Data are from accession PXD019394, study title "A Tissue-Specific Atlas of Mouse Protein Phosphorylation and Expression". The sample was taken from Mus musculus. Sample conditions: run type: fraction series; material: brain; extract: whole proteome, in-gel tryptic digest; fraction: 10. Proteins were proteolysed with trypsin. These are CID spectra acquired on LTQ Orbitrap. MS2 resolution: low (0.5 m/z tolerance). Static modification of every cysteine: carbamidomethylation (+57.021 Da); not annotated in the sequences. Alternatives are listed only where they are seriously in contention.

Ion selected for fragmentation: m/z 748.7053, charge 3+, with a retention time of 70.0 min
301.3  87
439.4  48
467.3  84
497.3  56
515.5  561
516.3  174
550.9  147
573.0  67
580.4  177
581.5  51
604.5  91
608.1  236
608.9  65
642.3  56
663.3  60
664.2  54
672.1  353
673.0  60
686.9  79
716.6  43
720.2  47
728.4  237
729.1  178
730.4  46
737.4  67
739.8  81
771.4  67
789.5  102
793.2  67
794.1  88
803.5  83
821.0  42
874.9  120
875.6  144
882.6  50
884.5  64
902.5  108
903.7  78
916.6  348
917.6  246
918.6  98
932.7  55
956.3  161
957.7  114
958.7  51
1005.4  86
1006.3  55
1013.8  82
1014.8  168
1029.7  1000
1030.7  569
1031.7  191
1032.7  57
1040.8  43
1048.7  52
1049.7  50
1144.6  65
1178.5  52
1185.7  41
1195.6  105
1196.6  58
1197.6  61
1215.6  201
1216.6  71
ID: SVFYYEIQNAPEQACLLAK
Confidence: 99%
Theoretical neutral mass: 2243.0933 Da; Share of listed intensity explained: 51%; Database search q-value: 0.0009; Neutral mass: 2243.094 Da
Peak assignments:
- 497.3: b4
- 515.5: y9(2+)
- 550.9: y10(2+)
- 573.0: b9(2+)
- 604.5: y5
- 608.1: y11(2+)
- 642.3: b5-18
- 672.1: y12(2+)
- 728.4: y13(2+)
- 771.4: b6-18
- 789.5: b6
- 793.2: y14(2+)
- 803.5: y7
- 821.0: b14(2+)
- 874.9: y15(2+)
- 884.5: b7-18
- 902.5: b7
- 903.7: b7 iso1
- 932.7: y8
- 956.3: y16(2+)
- 957.7: b16(2+)
- 1029.7: y9 or y17(2+)
- 1144.6: b9
- 1215.6: b10
- 1216.6: b10 iso1